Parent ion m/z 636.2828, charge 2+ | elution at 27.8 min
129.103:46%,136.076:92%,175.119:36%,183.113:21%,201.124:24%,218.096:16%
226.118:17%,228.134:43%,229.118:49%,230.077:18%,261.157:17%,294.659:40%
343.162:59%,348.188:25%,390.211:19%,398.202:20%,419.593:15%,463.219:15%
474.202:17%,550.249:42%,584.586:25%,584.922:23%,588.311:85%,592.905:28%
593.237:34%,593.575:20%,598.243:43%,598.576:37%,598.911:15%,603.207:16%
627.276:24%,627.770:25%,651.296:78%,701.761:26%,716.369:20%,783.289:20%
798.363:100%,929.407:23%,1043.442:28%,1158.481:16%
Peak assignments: 261.157 y2 | 348.188 y3 | 463.219 y4 | 550.249 y5 | 651.296 y6 | 798.363 y7 | 929.407 y8 | 1043.442 y9 | 1158.481 y10 | 229.118 b2 | 343.162 b3 | 474.202 b4 | 129.103 y1-H2O | 201.124 a2 | 627.276 p-H2O++ | 627.770 p-NH3++ | 230.077 internal DN
Assignment: LDNMFTSDSNK [secure, 99%]
Elemental formula: C52H82N14O21S | Calculated monoisotopic mass: 1270.5500 Da | Precursor error: +0.8 ppm | Explained intensity: 46% | Bond coverage: 9 of 10 | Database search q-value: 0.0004 | From protein: Nuclear pore complex protein DDB_G0274915 (DDB_G0274915, Q555D2) | Residues: 613-623 | Taxon: Dictyostelium discoideum

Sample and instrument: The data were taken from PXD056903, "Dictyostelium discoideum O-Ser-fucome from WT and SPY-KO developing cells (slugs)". The sample is from Dictyostelium discoideum. Recorded for this sample: strain: AX3; genotype: wild type; treatment: immunoprecipitation with anti-O-Ser-fucose antibody; extract: anti-FOS immunoprecipitate. The protease here was trypsin. For these measurements the instrument was Q Exactive Plus and fragmentation was done by HCD.